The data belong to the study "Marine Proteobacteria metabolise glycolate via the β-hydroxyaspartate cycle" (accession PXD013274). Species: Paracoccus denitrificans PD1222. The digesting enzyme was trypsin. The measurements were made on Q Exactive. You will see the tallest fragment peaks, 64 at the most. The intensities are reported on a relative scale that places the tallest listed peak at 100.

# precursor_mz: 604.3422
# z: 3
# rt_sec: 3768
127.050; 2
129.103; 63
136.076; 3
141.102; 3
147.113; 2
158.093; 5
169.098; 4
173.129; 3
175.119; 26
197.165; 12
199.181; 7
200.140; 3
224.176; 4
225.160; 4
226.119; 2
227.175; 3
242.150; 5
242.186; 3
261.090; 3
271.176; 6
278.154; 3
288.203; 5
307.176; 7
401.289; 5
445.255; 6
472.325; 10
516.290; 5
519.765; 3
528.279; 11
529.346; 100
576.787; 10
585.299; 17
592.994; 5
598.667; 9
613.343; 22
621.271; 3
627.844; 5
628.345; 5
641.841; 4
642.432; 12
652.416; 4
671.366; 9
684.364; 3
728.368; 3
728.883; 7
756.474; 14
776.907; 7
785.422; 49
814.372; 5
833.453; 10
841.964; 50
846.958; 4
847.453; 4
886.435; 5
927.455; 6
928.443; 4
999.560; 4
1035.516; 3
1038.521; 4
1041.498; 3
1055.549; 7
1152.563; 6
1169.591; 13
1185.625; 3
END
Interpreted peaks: 175.119 -> y1 +R; 288.203 -> y2 +L; 401.289 -> y3 +L; 472.325 -> y4 +A; 529.346 -> y5 +G; 642.432 -> y6 +I; 756.474 -> y7 +N; 999.560 -> y10 +AGD; 1185.625 -> y12 +GE; 671.366 -> y13(2+) +R; 728.883 -> y14(2+) +D; 785.422 -> y15(2+) +L; 841.964 -> y16(2+) +L; 242.186 -> b2 +KL; 1055.549 -> b10; 528.279 -> b10(2+); 1169.591 -> b11 +N; 585.299 -> b11(2+); 641.841 -> b12(2+) +I; 158.093 -> y1-NH3; 271.176 -> y2-NH3; 776.907 -> y15-NH3(2+); 833.453 -> y16-NH3(2+); 224.176 -> b2-H2O; 225.160 -> b2-NH3; 1038.521 -> b10-NH3; 519.765 -> b10-NH3(2+); 1152.563 -> b11-NH3; 576.787 -> b11-NH3(2+); 598.667 -> p-NH3(3+); 199.181 -> int LL-CO; 227.175 -> int LL; 242.150 -> int IGA
Assignment: KLLDRGEAGDNIGALLR [confident, 99%]
Monoisotopic mass: 1810.0061 Da | Precursor error: -0.7 ppm | Cleavages seen: 13 of 16 | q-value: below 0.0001 | From protein: Elongation factor Tu (tuf1, A1B002) | Location: 261-277
Likely co-fragmented peptide: GDMEAATVFGTDPAAQAR (3+, m/z 603.28): 445.255 -> y4; 516.290 -> y5; 613.343 -> y6; 728.368 -> y7; 886.435 -> y9